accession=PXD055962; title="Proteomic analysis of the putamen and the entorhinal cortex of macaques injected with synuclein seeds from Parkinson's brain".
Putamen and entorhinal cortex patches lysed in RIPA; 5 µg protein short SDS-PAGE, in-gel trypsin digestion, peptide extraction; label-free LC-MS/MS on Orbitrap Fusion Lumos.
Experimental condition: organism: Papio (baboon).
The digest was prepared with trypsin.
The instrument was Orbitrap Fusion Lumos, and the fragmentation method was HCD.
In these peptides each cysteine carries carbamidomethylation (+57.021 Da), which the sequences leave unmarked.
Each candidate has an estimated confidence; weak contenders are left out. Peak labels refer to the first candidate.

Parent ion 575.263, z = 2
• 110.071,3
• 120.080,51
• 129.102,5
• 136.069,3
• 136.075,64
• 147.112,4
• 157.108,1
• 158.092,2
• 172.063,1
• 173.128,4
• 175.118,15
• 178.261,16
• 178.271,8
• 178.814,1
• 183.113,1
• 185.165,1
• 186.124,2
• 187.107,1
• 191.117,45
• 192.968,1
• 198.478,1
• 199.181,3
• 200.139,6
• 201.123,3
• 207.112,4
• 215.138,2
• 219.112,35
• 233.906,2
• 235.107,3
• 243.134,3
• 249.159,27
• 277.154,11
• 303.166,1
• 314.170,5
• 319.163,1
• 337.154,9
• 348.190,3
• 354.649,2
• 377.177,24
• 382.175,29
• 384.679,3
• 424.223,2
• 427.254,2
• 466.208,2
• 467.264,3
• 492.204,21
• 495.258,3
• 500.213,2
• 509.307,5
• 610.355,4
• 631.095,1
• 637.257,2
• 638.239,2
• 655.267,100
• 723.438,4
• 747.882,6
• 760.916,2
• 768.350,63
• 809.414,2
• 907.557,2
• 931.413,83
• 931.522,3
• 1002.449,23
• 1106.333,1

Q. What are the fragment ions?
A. y1 at 175.12, y3 at 377.18, y4 at 492.20, y5 at 655.27, y6 at 768.35, y6++ at 384.68, y7 at 931.41, y7++ at 466.21, y8 at 1002.45, b2 at 219.11, b3 at 382.18, b4 at 495.26, y1-H2O at 157.11, y1-NH3 at 158.09, y5-H2O at 637.26, y5-NH3 at 638.24, a2 at 191.12, a4 at 467.26, internal-AY-CO at 207.11, internal-AY at 235.11, internal-YL-CO at 249.16, internal-YL at 277.15, internal-AYL at 348.19, F immonium at 120.08, Y immonium at 136.08

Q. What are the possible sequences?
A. FAYLYDSDR (prob. 0.99)

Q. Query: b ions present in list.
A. b2, b3 and b4.